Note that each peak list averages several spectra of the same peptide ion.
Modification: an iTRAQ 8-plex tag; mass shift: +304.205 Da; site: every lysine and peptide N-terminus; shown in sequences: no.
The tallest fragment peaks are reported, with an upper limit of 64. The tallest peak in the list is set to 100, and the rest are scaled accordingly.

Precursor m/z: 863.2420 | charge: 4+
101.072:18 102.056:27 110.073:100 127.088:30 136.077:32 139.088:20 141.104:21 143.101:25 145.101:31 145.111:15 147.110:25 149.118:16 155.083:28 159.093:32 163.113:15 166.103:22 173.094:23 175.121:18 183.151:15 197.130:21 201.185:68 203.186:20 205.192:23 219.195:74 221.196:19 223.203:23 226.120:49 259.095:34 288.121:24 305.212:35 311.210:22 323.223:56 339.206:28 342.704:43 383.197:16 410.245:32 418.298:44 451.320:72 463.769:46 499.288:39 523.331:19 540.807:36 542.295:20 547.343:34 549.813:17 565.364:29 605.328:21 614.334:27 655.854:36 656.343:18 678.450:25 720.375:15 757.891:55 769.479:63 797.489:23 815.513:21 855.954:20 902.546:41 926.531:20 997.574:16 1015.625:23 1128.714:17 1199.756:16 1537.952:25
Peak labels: 451.320 y_1 +K, 565.364 y_2 +N, 678.450 y_3 +L, 815.513 y_4 +H, 902.546 y_5 +S, 1015.625 y_6 +L, 1128.714 y_7 +L, 1199.756 y_8 +A, 1537.952 y_12, 769.479 y_12++, 418.298 b_1 +L, 547.343 b_2 +E, 342.704 b_3++ +H, 797.489 b_4 +I, 926.531 b_5 +E, 463.769 b_5++, 997.574 b_6 +A, 499.288 b_6++, 549.813 b_7++ +T, 614.334 b_8++ +E, 757.891 b_11++ +TEG, 540.807 b_7-H2O++, 605.328 b_8-H2O++, 655.854 b_9-H2O++, 720.375 b_10-H2O++, 855.954 b_13-H2O++, 127.088 int. PG-CO, 145.101 int. AT-CO, 155.083 int. PG, 173.094 int. AT, 226.120 int. PGA, 288.121 int. TEG, 339.206 int. ALPG, 410.245 int. PGAIA, 523.331 int. PGAIAL, 102.056 E immonium, 110.073 H immonium, 305.212 cleaved tag
Hits:
1. LEHIEATETEGITALPGAIALLSHLNK (99%)
Mods: only the fixed ones; Elemental formula: C140[13C]14H257N39[15N]2O47; Share of listed intensity explained: 64%; Cleavages seen: 18 of 26; From protein: Hexitol phosphatase A (hxpA, P77625)

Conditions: Material from Escherichia coli was analysed. Peptide fragmentation: HCD.